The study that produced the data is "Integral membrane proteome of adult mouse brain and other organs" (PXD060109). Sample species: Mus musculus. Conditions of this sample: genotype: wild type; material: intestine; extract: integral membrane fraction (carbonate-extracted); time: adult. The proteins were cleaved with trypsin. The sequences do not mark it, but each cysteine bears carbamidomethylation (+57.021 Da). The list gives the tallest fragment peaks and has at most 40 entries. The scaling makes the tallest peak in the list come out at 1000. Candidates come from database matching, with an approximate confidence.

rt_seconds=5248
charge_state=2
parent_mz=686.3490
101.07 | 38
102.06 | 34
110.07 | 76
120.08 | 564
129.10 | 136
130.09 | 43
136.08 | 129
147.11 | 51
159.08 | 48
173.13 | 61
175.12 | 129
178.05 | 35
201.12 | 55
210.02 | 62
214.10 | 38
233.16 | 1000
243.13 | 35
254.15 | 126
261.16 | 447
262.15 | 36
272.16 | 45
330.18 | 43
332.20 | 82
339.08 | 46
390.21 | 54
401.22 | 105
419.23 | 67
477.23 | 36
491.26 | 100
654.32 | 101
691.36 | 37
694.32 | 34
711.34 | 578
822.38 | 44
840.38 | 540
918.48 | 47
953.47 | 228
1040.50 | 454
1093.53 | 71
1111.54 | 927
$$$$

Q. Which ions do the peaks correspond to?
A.
101.07 imm. Q
102.06 imm. E
120.08 imm. F
136.08 imm. Y
159.08 int(AS)
173.13 int(SL-CO)
175.12 y1
201.12 int(SL)
233.16 a2
243.13 int(LE)
261.16 b2
262.15 y2
332.20 b3
390.21 y3
401.22 b4-H2O
419.23 b4
477.23 y8²⁺
491.26 y4
654.32 y5
694.32 y6-NH3
711.34 y6
822.38 y7-H2O
840.38 y7
953.47 y8
1040.50 y9
1111.54 y10

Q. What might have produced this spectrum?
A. {"FIASLEGYTQSR": "secure"}

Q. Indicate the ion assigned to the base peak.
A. At m/z 233.16 the ion is a2, which denotes the first 2 residues (FI), charge 1+, minus CO.

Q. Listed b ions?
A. b2, b3 and b4.